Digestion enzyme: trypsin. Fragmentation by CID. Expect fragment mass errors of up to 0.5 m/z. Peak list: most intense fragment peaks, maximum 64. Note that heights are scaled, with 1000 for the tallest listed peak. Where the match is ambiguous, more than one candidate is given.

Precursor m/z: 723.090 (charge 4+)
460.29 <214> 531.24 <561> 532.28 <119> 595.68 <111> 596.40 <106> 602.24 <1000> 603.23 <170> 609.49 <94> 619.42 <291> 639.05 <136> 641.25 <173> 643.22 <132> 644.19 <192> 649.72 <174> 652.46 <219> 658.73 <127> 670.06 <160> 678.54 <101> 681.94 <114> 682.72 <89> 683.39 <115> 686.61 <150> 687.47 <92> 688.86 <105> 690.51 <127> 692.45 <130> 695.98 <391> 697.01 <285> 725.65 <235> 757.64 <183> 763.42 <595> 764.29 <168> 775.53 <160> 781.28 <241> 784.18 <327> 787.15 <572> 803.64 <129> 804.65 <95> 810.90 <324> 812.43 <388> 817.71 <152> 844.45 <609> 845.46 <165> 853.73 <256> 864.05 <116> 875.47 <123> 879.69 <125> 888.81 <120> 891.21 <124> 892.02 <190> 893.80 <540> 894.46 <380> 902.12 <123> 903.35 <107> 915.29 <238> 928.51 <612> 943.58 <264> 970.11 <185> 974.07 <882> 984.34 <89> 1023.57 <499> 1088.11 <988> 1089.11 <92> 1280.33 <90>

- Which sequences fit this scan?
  {"KNANQFEGNDRYEGYC(cam)VELAAEIAK": 0.99}

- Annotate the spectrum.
  460.29: y4+
531.24: y5+
532.28: y5+ M+1
602.24: y6+
603.23: y6+ M+1
763.42: b19+++
784.18: b13++
787.15: b20+++
810.90: b21+++
812.43: b14++
844.45: y8+
845.46: y8+ M+1
893.80: b15++
943.58: y9+
974.07: b16++
1023.57: b17++
1088.11: b18++

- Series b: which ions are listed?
  b13, b14, b15, b16, b17, b18, b19, b20 and b21.